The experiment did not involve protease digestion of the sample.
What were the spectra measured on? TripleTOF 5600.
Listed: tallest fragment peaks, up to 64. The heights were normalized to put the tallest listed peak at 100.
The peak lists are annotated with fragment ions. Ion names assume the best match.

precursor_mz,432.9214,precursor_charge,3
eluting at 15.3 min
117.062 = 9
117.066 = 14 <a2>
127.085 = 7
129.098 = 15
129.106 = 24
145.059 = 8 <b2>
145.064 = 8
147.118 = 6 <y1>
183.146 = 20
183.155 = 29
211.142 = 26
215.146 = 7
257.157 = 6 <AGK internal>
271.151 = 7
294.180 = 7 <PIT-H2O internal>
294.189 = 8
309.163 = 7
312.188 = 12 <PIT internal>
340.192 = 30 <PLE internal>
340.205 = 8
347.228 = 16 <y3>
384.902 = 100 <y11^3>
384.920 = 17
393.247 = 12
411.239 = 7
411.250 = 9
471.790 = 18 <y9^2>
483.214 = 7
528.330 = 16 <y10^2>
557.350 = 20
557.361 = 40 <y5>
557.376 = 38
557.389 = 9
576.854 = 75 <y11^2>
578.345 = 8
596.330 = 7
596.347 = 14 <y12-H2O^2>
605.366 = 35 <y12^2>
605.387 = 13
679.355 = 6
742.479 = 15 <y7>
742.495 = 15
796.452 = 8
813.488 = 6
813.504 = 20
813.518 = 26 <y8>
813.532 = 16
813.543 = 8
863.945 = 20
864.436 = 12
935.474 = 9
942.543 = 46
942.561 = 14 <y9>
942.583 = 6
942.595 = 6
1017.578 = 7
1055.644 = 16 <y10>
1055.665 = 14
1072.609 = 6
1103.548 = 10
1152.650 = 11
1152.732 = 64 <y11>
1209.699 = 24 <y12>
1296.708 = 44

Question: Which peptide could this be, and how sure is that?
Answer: SGPLEAGKPITVK (confident, 99%)